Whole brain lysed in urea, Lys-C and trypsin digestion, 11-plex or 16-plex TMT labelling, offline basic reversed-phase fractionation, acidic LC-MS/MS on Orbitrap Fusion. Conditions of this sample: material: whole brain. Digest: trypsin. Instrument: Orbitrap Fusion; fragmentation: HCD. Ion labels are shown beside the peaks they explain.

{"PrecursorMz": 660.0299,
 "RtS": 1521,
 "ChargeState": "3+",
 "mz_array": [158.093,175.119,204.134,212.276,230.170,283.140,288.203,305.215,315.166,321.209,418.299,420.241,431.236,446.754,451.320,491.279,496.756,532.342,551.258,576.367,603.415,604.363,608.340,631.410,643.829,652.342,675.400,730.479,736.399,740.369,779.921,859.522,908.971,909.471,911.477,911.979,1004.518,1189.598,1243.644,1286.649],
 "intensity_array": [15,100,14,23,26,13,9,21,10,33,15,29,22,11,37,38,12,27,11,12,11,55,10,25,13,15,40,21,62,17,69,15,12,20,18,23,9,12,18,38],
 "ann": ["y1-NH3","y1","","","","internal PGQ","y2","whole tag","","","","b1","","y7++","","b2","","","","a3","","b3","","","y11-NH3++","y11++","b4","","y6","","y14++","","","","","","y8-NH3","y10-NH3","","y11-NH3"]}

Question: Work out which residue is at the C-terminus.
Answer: It is arginine (R).

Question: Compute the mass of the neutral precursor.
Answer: Evaluating 3 × (m/z − 1.00728) gives 1977.068 Da.

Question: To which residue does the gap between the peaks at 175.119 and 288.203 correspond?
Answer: The residue mass of leucine or isoleucine (L/I) is 113.084, which matches the gap of 113.084.

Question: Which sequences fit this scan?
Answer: [TMTpro]-DALAPGQERPYSTIR - 99%